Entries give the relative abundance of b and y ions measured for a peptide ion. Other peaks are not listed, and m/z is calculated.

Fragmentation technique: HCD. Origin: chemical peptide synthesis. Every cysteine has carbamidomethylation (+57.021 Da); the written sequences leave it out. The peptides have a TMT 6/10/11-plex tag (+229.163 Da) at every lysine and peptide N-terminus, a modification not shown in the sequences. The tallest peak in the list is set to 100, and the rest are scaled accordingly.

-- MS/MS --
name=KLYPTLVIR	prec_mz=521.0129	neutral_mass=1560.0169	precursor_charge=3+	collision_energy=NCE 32
175.1190 : 51 y1
294.2177 : 15 b1^2
349.7316 : 4 y6^2
350.7597 : 36 b2^2
387.2714 : 3 y3
432.2914 : 81 b3^2
480.8178 : 3 b4^2
531.3416 : 31 b5^2
587.8837 : 83 b6^2
601.4032 : 7 y5
637.4178 : 88 b7^2
693.9599 : 19 b8^2
698.4559 : 100 y6
700.5121 : 3 b2
861.5193 : 19 y7
863.5755 : 8 b3
974.6033 : 17 y8
1061.6759 : 3 b5
1174.7600 : 3 b6

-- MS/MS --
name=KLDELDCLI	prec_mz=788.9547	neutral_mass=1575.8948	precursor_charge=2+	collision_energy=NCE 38
132.1019 : 2 y1
245.1860 : 5 y2
405.2166 : 1 y3
472.7945 : 27 b4^2
529.3365 : 11 b5^2
586.8500 : 100 b6^2
666.8653 : 44 b7^2
700.5121 : 1 b2
723.4073 : 7 b8^2
815.5391 : 5 b3
944.5817 : 4 b4
1057.6658 : 2 b5
1172.6927 : 8 b6
1332.7234 : 1 b7

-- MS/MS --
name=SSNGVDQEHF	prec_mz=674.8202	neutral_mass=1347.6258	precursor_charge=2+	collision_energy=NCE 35
166.0863 : 7 y1
303.1452 : 100 y2
317.2022 : 10 b1
432.1878 : 7 y3
518.2772 : 10 b3
575.2986 : 36 b4
592.2807 : 32 b9^2
674.3671 : 61 b5
789.3940 : 86 b6
917.4526 : 46 b7
1046.4952 : 88 b8

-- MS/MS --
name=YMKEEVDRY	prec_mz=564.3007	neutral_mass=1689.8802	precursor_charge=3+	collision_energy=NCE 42
182.0812 : 13 y1
338.1823 : 100 y2
393.2336 : 42 b1
441.2696 : 28 b3^2
453.2092 : 6 y3
505.7909 : 56 b4^2
524.2740 : 24 b2
552.2776 : 22 y4
570.3122 : 89 b5^2
584.3140 : 4 y7^2
619.8464 : 14 b6^2
649.8342 : 27 y8^2
677.3599 : 66 b7^2
681.3203 : 18 y5
810.3629 : 8 y6
1167.6207 : 3 y7

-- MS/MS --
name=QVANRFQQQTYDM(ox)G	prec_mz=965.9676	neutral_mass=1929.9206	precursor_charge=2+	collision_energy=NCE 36
223.0747 : 12 y2
338.1017 : 5 y3
358.2288 : 48 b1
457.2972 : 23 b2
528.3343 : 13 b3
537.3063 : 14 b7^2
601.3356 : 14 b8^2
642.3773 : 6 b4
665.3649 : 30 b9^2
715.8887 : 27 b10^2
797.4204 : 14 b11^2
798.4783 : 6 b5
854.9338 : 100 b12^2
1073.6053 : 10 b7
1201.6639 : 7 b8
1329.7225 : 6 b9

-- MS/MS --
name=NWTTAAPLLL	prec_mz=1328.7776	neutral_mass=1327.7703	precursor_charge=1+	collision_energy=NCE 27
344.2131 : 3 b1
455.3228 : 4 y4
530.2924 : 5 b2
631.3401 : 8 b3
732.3878 : 10 b4
803.4249 : 35 b5
874.4620 : 100 b6
971.5148 : 2 b7
1084.5989 : 12 b8
1197.6830 : 18 b9

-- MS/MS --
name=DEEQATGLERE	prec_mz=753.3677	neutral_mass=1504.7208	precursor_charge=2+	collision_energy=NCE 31
148.0604 : 4 y1
304.1616 : 81 y2
345.1971 : 86 b1
433.2041 : 10 y3
474.2397 : 56 b2
546.2882 : 4 y4
603.2823 : 60 b3
679.8411 : 100 b10^2
704.3574 : 14 y6
731.3409 : 61 b4
775.3945 : 14 y7
802.3781 : 21 b5
903.4531 : 33 y8
960.4471 : 17 b7
1032.4956 : 12 y9
1073.5312 : 8 b8
1161.5382 : 7 y10
1202.5739 : 6 b9

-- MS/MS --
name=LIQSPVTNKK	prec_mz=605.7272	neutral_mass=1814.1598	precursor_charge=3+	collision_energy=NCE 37
343.2543 : 100 b1
367.2704 : 5 y2^2
376.2757 : 31 y1
424.2919 : 11 y3^2
456.3383 : 48 b2
474.8158 : 28 y4^2
572.8763 : 76 y6^2
584.3969 : 39 b3
616.3923 : 54 y7^2
671.4290 : 52 b4
680.4216 : 46 y8^2
720.4529 : 10 b9^2
733.5336 : 10 y2
736.9637 : 64 y9^2
847.5765 : 11 y3
867.5501 : 12 b6
948.6243 : 20 y4
968.5978 : 3 b7
1047.6926 : 5 y5
1082.6407 : 3 b8
1144.7454 : 28 y6
1231.7775 : 18 y7
1359.8361 : 6 y8

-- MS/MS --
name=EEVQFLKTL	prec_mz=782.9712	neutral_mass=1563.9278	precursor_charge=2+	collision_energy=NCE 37
359.2128 : 63 b1
488.2554 : 100 b2
587.3238 : 64 b3
590.4075 : 54 y3
666.9000 : 78 b7^2
703.4915 : 28 y4
715.3824 : 86 b4
717.4238 : 38 b8^2
850.5599 : 41 y5
862.4508 : 72 b5
975.5349 : 48 b6
978.6185 : 33 y6
1077.6869 : 18 y7
1206.7295 : 21 y8

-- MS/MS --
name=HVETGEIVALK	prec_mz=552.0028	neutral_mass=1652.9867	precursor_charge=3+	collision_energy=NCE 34
245.1835 : 2 y2^2
298.1737 : 5 b3^2
330.2363 : 1 y4^2
348.6975 : 8 b4^2
367.2291 : 8 b1
376.2757 : 60 y1
377.2083 : 17 b5^2
441.7296 : 100 b6^2
466.2975 : 6 b2
489.3598 : 52 y2
498.2716 : 28 b7^2
547.8058 : 3 b8^2
560.3969 : 57 y3
595.3401 : 8 b3
659.4653 : 19 y4
696.3878 : 3 b4
753.4092 : 3 b5
772.5494 : 2 y5
882.4518 : 33 b6
995.5359 : 10 b7
1094.6044 : 1 b8

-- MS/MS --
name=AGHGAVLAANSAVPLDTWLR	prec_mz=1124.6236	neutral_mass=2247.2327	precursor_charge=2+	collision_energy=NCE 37
175.1190 : 44 y1
288.2030 : 9 y2
301.2073 : 27 b1
358.2288 : 21 b2
495.2877 : 32 b3
552.3091 : 33 b4
575.3300 : 100 y4
623.3463 : 62 b5
690.3569 : 9 y5
722.4147 : 48 b6
723.4067 : 11 b14^2
835.4988 : 37 b7
900.4938 : 43 y7
906.5359 : 27 b8
1157.6313 : 15 y10
1249.6851 : 15 b12
1271.6743 : 11 y11
1342.7114 : 12 y12
1348.7534 : 17 b13
1413.7485 : 16 y13

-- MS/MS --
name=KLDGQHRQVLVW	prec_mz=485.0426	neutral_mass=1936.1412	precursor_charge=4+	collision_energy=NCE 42
205.0972 : 57 y1
294.2177 : 13 b1^2
304.1656 : 8 y2
350.7597 : 6 b2^2
379.8976 : 2 b6^3
408.2732 : 74 b3^2
431.9312 : 94 b7^3
436.7839 : 9 b4^2
469.2720 : 18 y7^2
474.6174 : 100 b8^3
500.8132 : 21 b5^2
507.6402 : 78 b9^3
545.3349 : 23 b10^3
569.3427 : 25 b6^2
578.3577 : 8 b11^3
587.4281 : 3 b1
647.3932 : 11 b7^2
711.4225 : 15 b8^2
760.9567 : 14 b9^2
815.5391 : 8 b3
817.4988 : 2 b10^2
1000.6191 : 2 b5

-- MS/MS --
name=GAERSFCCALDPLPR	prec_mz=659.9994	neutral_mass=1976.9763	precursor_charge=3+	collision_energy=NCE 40
120.0811 : 8 imm. F
175.1190 : 14 y1
272.1717 : 16 y2
287.1917 : 3 b1
322.1899 : 3 b4^2
358.2288 : 3 b2
365.7059 : 1 b5^2
385.2558 : 2 y3
439.2401 : 2 b6^2
482.3085 : 100 y4
487.2714 : 4 b3
519.2554 : 2 b7^2
597.3355 : 1 y5
599.2708 : 9 b8^2
634.7893 : 11 b9^2
691.3314 : 6 b10^2
748.8448 : 40 b11^2
781.4567 : 1 y7
941.4873 : 1 y8
1101.5179 : 1 y9
1197.5342 : 1 b8
1268.5713 : 4 b9
1496.6824 : 1 b11

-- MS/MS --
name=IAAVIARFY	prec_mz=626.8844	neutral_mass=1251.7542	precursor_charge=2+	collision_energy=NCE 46
182.0812 : 7 y1
329.1496 : 14 y2
343.2543 : 33 b1
414.2914 : 42 b2
462.8132 : 4 b7^2
485.2507 : 7 y3
485.3285 : 100 b3
556.2878 : 6 y4
584.3969 : 79 b4
669.3719 : 4 y5
697.4810 : 18 b5
768.5181 : 6 b6
839.4774 : 4 y7
910.5145 : 11 y8